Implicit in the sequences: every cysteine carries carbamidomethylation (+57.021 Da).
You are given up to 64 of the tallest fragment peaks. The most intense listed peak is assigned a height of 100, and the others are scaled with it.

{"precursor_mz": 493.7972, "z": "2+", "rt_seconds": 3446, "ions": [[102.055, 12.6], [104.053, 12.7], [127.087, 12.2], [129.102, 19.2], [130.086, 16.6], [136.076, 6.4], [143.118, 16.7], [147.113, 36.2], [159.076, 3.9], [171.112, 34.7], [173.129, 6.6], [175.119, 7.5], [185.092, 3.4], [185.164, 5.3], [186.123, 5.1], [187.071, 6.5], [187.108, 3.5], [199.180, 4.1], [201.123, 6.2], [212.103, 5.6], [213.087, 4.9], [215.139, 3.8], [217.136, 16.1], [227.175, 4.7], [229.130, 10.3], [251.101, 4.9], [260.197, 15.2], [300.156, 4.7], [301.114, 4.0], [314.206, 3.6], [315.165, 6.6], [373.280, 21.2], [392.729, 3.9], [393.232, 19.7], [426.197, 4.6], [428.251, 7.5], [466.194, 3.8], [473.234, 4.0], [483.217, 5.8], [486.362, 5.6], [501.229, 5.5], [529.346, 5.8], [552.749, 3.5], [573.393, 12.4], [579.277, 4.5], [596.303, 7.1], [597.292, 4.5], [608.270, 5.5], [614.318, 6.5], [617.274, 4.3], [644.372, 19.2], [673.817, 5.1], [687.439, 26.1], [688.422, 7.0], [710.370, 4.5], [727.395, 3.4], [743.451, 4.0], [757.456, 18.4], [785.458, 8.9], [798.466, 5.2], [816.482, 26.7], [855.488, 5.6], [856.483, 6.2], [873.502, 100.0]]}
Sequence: LGENSILIK
Match probability: 99%
Also possible: none
Calculated monoisotopic mass: 985.5808 Da
Bond coverage: 8 of 8
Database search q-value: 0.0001
Species: Marchantia polymorpha
Observed mass: 985.580 Da
Residues whose order the peaks leave open: none
Interpreted peaks:
147.113	y1
260.197	y2
373.280	y3
486.362	y4
573.393	y5
687.439	y6
816.482	y7
873.502	y8
171.112	b2
300.156	b3
501.229	b5
614.318	b6
727.395	b7
129.102	y1-18
130.086	y1-17
798.466	y7-18
855.488	y8-18
856.483	y8-17
428.251	y8-18(2+)
483.217	b5-18
596.303	b6-18
597.292	b6-17
710.370	b7-17
143.118	a2
473.234	a5
159.076	int GE-28
173.129	int SI-28
187.071	int GE
199.180	int IL-28
201.123	int SI
227.175	int IL
301.114	int GEN
314.206	int SIL
315.165	int NSI
102.055	Imm-E

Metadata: Sample species: Marchantia polymorpha. Proteins were proteolysed with trypsin. Instrument = Q Exactive Plus; fragmentation = HCD.